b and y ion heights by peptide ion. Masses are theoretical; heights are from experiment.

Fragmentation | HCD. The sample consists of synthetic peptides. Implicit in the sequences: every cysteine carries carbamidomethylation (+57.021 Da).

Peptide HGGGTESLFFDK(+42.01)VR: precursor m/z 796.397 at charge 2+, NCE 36
175.12: 37 [y(1)] / 195.09: 100 [b(2)] / 252.11: 15 [b(3)] / 274.19: 6 [y(2)] / 309.13: 10 [b(4)] / 370.17: 1 [b(8)^2+]
410.18: 7 [b(5)] / 444.29: 80 [y(3)] / 539.22: 8 [b(6)] / 559.32: 13 [y(4)] / 626.25: 6 [b(7)] / 706.39: 22 [y(5)]
739.34: 6 [b(8)] / 853.46: 35 [y(6)] / 886.41: 5 [b(9)] / 966.54: 15 [y(7)] / 1053.57: 44 [y(8)] / 1148.50: 6 [b(11)]
1182.62: 16 [y(9)] / 1283.66: 8 [y(10)] / 1340.68: 19 [y(11)] / 1397.71: 46 [y(12)] / 1454.73: 90 [y(13)]

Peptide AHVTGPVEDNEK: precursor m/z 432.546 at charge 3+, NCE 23
147.11: 1 [y(1)] / 209.10: 3 [b(2)] / 276.16: 1 [y(2)] / 282.15: 31 [b(6)^2+] / 308.17: 3 [b(3)] / 317.64: 2 [y(5)^2+]
331.68: 3 [b(7)^2+] / 390.20: 5 [y(3)] / 396.21: 1 [b(8)^2+] / 409.22: 2 [b(4)] / 415.70: 7 [y(7)^2+] / 466.24: 100 [b(5)]
505.23: 21 [y(4)] / 563.29: 6 [b(6)] / 634.27: 85 [y(5)] / 662.36: 11 [b(7)] / 733.34: 22 [y(6)]

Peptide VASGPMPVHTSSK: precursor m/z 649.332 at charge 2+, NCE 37
147.11: 3 [y(1)] / 171.11: 31 [b(2)] / 321.18: 7 [y(3)] / 378.21: 16 [y(7)^2+] / 422.22: 17 [y(4)] / 492.25: 10 [y(9)^2+]
520.76: 7 [y(10)^2+] / 559.28: 28 [y(5)] / 658.35: 6 [y(6)] / 755.40: 100 [y(7)] / 886.45: 13 [y(8)] / 983.50: 22 [y(9)]
1040.52: 11 [y(10)] / 1127.55: 18 [y(11)]

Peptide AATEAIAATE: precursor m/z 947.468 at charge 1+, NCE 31
244.13: 9 [b(3)] / 249.11: 7 [y(2)] / 373.17: 41 [b(4)] / 444.21: 100 [b(5)] / 557.29: 47 [b(6)] / 628.33: 34 [b(7)]
699.37: 10 [b(8)]

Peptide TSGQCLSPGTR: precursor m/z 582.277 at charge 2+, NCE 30
175.12: 6 [y(1)] / 189.09: 26 [b(2)] / 333.19: 4 [y(3)] / 374.17: 14 [b(4)] / 395.70: 8 [y(7)^2+] / 430.24: 82 [y(4)]
459.73: 6 [y(8)^2+] / 488.24: 3 [y(9)^2+] / 517.27: 93 [y(5)] / 531.75: 5 [y(10)^2+] / 534.20: 5 [b(5)] / 630.36: 57 [y(6)]
647.28: 4 [b(6)] / 790.39: 100 [y(7)] / 918.45: 11 [y(8)] / 975.47: 38 [y(9)] / 1062.50: 4 [y(10)]

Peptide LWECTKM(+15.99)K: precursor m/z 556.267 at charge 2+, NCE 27
147.11: 16 [y(1)] / 294.15: 9 [y(2)] / 300.17: 58 [b(2)] / 406.69: 4 [y(6)^2+] / 422.24: 3 [y(3)] / 429.21: 8 [b(3)]
499.73: 69 [y(7)^2+] / 523.29: 4 [y(4)] / 683.32: 26 [y(5)] / 690.29: 3 [b(5)] / 812.36: 100 [y(6)] / 818.39: 5 [b(6)]
965.42: 5 [b(7)] / 998.44: 11 [y(7)]

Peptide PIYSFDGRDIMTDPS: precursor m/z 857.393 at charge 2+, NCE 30
203.10: 100 [y(2)] / 211.14: 44 [b(2)] / 318.13: 13 [y(3)] / 374.21: 12 [b(3)] / 419.18: 1 [y(4)] / 461.24: 5 [b(4)]
526.25: 6 [b(9)^2+] / 550.22: 1 [y(5)] / 582.79: 6 [b(10)^2+] / 648.31: 3 [b(11)^2+] / 698.83: 1 [b(12)^2+] / 723.33: 2 [b(6)]
756.35: 15 [b(13)^2+] / 936.46: 2 [b(8)] / 991.45: 10 [y(9)] / 1051.48: 14 [b(9)] / 1106.48: 7 [y(10)] / 1164.57: 7 [b(10)]
1253.55: 7 [y(11)] / 1295.61: 10 [b(11)] / 1340.58: 13 [y(12)] / 1396.66: 7 [b(12)] / 1503.64: 20 [y(13)] / 1511.68: 36 [b(13)]
1616.73: 2 [y(14)]

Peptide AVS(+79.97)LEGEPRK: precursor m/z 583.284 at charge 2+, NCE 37
147.11: 24 [y(1)] / 171.11: 17 [b(2)] / 338.11: 9 [b(3)] / 358.19: 4 [y(6)^2+] / 400.27: 76 [y(3)] / 414.73: 4 [y(7)^2+]
529.31: 7 [y(4)] / 586.33: 96 [y(5)] / 715.37: 100 [y(6)] / 828.46: 27 [y(7)] / 995.46: 4 [y(8)]

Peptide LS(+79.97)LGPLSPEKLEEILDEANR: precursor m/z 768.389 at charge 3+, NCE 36
175.12: 26 [y(1)] / 281.09: 7 [b(2)] / 360.20: 28 [y(3)] / 489.24: 68 [y(4)] / 604.27: 82 [y(5)] / 665.35: 17 [y(11)^2+]
717.35: 100 [y(6)] / 778.40: 40 [y(13)^2+] / 821.92: 34 [y(14)^2+] / 830.44: 48 [y(7)] / 878.46: 5 [y(15)^2+] / 926.99: 28 [y(16)^2+]
955.50: 34 [y(17)^2+] / 959.48: 59 [y(8)] / 1088.52: 61 [y(9)] / 1201.61: 50 [y(10)] / 1329.70: 11 [y(11)] / 1458.74: 7 [y(12)]
1555.80: 33 [y(13)] / 1642.83: 6 [y(14)]

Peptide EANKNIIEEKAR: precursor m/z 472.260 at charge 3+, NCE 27
175.12: 5 [y(1)] / 187.63: 3 [y(3)^2+] / 201.09: 4 [b(2)] / 246.16: 10 [y(2)] / 252.15: 11 [y(4)^2+] / 315.13: 1 [b(3)]
316.67: 8 [y(5)^2+] / 335.68: 4 [b(6)^2+] / 373.21: 16 [y(6)^2+] / 374.25: 15 [y(3)] / 392.22: 1 [b(7)^2+] / 429.76: 4 [y(7)^2+]
443.22: 32 [b(4)] / 486.78: 11 [y(8)^2+] / 503.29: 36 [y(4)] / 550.82: 10 [y(9)^2+] / 557.27: 10 [b(5)] / 607.85: 21 [y(10)^2+]
632.34: 100 [y(5)] / 643.36: 7 [y(11)^2+] / 670.35: 30 [b(6)] / 745.42: 15 [y(6)] / 783.44: 2 [b(7)] / 912.48: 1 [b(8)]
972.55: 2 [y(8)]

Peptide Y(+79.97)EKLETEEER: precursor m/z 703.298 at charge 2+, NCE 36
175.12: 24 [y(1)] / 304.16: 35 [y(2)] / 373.08: 13 [b(2)] / 433.20: 14 [y(3)] / 501.17: 11 [b(3)] / 517.26: 31 [y(8)^2+]
562.25: 12 [y(4)] / 581.78: 4 [y(9)^2+] / 614.26: 12 [b(4)] / 663.29: 53 [y(5)] / 743.30: 7 [b(5)] / 792.34: 89 [y(6)]
905.42: 100 [y(7)] / 973.39: 2 [b(7)] / 1033.52: 23 [y(8)] / 1102.43: 2 [b(8)] / 1162.56: 2 [y(9)] / 1231.48: 2 [b(9)]